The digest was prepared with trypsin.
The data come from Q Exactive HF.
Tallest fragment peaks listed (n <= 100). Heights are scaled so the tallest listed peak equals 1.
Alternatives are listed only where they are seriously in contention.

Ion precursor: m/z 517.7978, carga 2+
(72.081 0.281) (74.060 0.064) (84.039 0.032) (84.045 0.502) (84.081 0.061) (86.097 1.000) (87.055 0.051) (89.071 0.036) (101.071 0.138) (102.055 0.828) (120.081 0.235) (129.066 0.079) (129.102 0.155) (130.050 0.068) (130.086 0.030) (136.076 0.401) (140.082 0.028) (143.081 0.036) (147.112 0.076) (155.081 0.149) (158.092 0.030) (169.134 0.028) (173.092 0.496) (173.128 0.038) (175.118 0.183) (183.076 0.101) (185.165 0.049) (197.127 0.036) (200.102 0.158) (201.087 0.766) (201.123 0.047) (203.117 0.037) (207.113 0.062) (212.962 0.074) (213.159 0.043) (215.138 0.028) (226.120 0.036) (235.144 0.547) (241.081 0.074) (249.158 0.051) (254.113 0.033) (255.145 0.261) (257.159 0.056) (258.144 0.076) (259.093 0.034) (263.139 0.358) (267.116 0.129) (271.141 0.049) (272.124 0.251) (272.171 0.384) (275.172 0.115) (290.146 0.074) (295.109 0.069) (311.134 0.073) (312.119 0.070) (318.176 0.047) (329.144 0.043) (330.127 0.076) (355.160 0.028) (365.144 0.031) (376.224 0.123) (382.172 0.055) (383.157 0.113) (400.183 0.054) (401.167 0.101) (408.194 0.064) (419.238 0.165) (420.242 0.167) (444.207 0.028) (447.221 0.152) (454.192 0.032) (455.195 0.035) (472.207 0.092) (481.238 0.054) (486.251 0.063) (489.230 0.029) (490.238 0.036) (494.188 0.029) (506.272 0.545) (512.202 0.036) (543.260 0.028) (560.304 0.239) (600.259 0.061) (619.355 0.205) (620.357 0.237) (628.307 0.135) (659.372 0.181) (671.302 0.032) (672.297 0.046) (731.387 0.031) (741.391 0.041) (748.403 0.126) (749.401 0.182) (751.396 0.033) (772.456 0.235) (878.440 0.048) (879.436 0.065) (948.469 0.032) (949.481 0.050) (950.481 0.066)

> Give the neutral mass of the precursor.
Result 1033.581 Da; calc: (m/z − 1.00728) × 2.

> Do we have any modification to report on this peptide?
No reportable modification.

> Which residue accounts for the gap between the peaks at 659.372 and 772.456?
The residue matching the gap of 113.084 is leucine or isoleucine (L/I), residue mass 113.084.

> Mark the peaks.
147.11: y1 | 275.17: y2 | 447.22: y4 | 560.30: y5 | 659.37: y6 | 772.46: y7 | 263.14: b2 | 376.22: b3 | 129.10: y1-H2O | 130.09: y1-NH3 | 257.16: y2-H2O | 258.14: y2-NH3 | 235.14: a2 | 72.08: V immonium | 84.05: Q-NH3 immonium | 84.08: K-NH3 immonium | 86.10: L/I immonium | 101.07: Q immonium | 136.08: Y immonium

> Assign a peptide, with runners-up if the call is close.
VYLVLGDQK, 0.99
Probable co-eluting peptide: AEAEAQAEELSFPR, 3+, precursor 516.58. Ions: 175.12: y1 | 201.09: b2 | 272.12: b3 | 272.17: y2 | 401.17: b4 | 419.24: y3 | 472.21: b5 | 506.27: y4 | 600.26: b6 | 619.36: y5 | 671.30: b7 | 748.40: y6